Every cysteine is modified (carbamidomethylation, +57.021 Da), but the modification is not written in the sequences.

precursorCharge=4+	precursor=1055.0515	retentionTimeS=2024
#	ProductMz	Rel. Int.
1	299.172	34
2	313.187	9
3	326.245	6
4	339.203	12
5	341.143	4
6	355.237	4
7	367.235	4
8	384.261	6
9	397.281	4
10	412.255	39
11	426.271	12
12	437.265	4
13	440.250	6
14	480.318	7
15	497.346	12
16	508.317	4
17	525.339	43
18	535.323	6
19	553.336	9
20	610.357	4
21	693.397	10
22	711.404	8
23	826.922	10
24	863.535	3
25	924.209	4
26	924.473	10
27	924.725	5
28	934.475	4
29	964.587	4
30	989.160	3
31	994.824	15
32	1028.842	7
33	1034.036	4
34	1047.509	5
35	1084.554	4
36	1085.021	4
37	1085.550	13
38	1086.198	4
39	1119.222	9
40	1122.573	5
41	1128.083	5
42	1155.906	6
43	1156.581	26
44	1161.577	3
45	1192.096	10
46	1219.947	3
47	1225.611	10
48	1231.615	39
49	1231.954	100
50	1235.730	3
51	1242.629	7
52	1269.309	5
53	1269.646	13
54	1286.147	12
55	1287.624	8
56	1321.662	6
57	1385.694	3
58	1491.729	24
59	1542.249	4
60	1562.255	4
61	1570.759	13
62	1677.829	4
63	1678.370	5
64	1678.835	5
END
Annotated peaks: y(13)^2+ = 826.922, y(17)^2+ = 1034.036, y(18)^2+ = 1084.554, y(19)^2+ = 1128.083, y(20)^2+ = 1156.581, y(21)^2+ = 1192.096, y(22)^2+ = 1242.629, y(23)^2+ = 1286.147, y(24)^2+ = 1321.662, y(25)^2+ = 1385.694, y(27)^2+ = 1491.729, y(27)^3+ = 994.824, y(28)^2+ = 1542.249, y(29)^2+ = 1570.759, y(29)^3+ = 1047.509, y(31)^2+ = 1677.829, y(32)^3+ = 1161.577, y(34)^3+ = 1231.615, y(35)^3+ = 1269.309, b(3) = 299.172, b(4) = 412.255, b(5) = 525.339, b(8) = 863.535, b(9) = 964.587, b(12) = 1235.730, y(29)-NH3^2+ = 1562.255, b(5)-NH3 = 508.317, a(4) = 384.261, a(5) = 497.346, int AQL = 313.187, int PLQ = 339.203, int PDQ = 341.143, int QLL = 355.237, int AQLL = 426.271, int PLQT = 440.250, int PLQTL = 553.336, int PLQTLG = 610.357, y(34)^3+ 13C = 1231.954, y(35)^3+ 13C = 1269.646
Putative IDs:
1. VAQLLPLQTLGTPDQASTAGSTSLVDFKYEPDRQSVLDR: very strong
Modifications: none | Calculated mass: 4216.1652 Da | Error: +2.8 ppm | Share of listed intensity explained: 77% | Cleavages seen: 19 of 38 | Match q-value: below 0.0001 | Order not shown by the fragments: V1-Q3, P6-L7, P13-D14, S23-D26, F27-R39

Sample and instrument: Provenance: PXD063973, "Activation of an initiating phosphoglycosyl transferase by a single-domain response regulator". Sampled organism(s): Myxococcus xanthus DK 1622. Sample conditions: strain: DK1622 background; material: cells. Cleavage enzyme: trypsin. Acquired on Orbitrap Exploris 480 with HCD.